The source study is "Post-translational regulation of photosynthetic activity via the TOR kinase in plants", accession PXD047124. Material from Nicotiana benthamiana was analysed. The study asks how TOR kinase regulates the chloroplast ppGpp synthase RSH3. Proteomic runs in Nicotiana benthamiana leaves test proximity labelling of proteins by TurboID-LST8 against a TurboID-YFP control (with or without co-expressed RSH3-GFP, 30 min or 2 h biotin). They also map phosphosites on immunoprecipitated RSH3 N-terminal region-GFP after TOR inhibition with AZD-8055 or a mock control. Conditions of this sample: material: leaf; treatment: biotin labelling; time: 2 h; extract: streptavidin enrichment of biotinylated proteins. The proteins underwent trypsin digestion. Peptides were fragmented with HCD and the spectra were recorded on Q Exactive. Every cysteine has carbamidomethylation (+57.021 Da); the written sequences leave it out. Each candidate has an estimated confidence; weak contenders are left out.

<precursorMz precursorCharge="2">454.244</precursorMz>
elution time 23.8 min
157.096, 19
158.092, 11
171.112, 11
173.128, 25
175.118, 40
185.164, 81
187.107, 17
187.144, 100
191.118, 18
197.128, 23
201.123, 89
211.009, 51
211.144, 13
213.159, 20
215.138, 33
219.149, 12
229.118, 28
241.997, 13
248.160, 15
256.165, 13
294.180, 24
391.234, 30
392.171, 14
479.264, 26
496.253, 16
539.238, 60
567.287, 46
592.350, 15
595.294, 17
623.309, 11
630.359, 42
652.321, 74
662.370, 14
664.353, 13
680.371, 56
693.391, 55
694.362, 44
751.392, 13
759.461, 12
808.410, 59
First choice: VGVLFCGR (secure)
PTMs: only the fixed ones
Formula: C40H66N12O10S
Theoretical neutral mass: 906.4746 Da
Bonds covered: 6 of 7
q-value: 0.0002
Stretches of unproven order: C6-G7
Identified fragments:
157.096, 19 (b2)
158.092, 11 (y1-NH3)
171.112, 11 (n/a)
173.128, 25 (n/a)
175.118, 40 (y1)
185.164, 81 (n/a)
187.107, 17 (n/a)
187.144, 100 (n/a)
191.118, 18 (n/a)
197.128, 23 (n/a)
201.123, 89 (n/a)
211.009, 51 (n/a)
211.144, 13 (n/a)
213.159, 20 (n/a)
215.138, 33 (n/a)
219.149, 12 (n/a)
229.118, 28 (n/a)
241.997, 13 (n/a)
248.160, 15 (n/a)
256.165, 13 (b3)
294.180, 24 (n/a)
391.234, 30 (n/a)
392.171, 14 (y3)
479.264, 26 (n/a)
496.253, 16 (n/a)
539.238, 60 (y4)
567.287, 46 (n/a)
592.350, 15 (n/a)
595.294, 17 (n/a)
623.309, 11 (n/a)
630.359, 42 (n/a)
652.321, 74 (y5)
662.370, 14 (n/a)
664.353, 13 (n/a)
680.371, 56 (n/a)
693.391, 55 (n/a)
694.362, 44 (n/a)
751.392, 13 (y6)
759.461, 12 (n/a)
808.410, 59 (y7)